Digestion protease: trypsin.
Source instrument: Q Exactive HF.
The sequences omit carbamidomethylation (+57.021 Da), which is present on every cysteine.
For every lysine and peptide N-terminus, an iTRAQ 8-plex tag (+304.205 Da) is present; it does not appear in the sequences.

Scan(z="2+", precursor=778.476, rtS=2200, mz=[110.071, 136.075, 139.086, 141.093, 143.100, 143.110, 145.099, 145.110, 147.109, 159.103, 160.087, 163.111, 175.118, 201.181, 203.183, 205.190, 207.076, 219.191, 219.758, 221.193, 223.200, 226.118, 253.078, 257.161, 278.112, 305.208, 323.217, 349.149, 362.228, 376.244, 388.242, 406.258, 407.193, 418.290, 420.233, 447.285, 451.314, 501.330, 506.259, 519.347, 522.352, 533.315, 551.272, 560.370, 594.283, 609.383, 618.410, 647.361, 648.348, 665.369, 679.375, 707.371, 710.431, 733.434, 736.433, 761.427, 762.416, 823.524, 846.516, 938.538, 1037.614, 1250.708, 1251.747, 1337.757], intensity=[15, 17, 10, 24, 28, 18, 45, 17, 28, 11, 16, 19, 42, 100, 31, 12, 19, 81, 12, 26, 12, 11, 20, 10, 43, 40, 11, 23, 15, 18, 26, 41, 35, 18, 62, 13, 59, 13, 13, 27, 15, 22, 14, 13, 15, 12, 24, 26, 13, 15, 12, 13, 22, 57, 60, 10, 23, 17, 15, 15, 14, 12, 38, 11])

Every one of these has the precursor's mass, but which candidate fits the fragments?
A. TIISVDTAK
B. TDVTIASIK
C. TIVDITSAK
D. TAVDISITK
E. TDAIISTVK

Which one? C, TIVDITSAK.

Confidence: confident
Fragment ions: tag ion (305.208); b1 (406.258); y1 (451.314); b2-H2O (501.330); b2 (519.347); y2 (522.352); y3 (609.383); b3 (618.410); y4 (710.431); b4 (733.434); y5 (823.524); b5 (846.516); y6 (938.538); y7 (1037.614)